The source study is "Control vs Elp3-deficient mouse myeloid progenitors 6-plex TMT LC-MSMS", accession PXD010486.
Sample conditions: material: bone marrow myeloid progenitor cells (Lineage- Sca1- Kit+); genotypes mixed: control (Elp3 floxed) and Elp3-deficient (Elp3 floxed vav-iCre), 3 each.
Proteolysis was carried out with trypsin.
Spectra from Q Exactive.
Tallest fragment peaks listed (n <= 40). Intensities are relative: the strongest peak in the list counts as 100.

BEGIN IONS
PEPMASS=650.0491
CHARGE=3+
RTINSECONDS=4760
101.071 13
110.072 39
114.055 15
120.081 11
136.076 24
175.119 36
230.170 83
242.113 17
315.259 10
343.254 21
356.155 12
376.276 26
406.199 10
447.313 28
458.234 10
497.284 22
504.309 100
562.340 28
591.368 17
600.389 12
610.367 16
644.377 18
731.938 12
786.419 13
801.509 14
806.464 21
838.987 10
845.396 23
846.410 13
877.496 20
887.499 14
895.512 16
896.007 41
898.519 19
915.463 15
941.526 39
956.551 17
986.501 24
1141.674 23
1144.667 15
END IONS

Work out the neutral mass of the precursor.
The neutral mass is 1947.125 Da, from (m/z − 1.00728) × 3.

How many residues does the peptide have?
It contains 16 residues.

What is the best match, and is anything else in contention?
[Acetyl]-AQNLK[TMT6plex]DLAGRLPAGPR
Match confidence: 99%

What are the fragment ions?
| m/z | ion |
|---|---|
| 101.071 | immonium Q |
| 114.055 | b1 |
| 175.119 | y1 |
| 230.170 | cleaved tag |
| 242.113 | b2 |
| 356.155 | b3 |
| 497.284 | y5 |
| 504.309 | y10 2+ |
| 610.367 | y6 |
| 644.377 | precursor-NH3 3+ |
| 731.938 | y12-NH3 2+ |
| 806.464 | y8-NH3 |
| 838.987 | b14 2+ |
| 877.496 | y9-NH3 |
| 941.526 | b6 |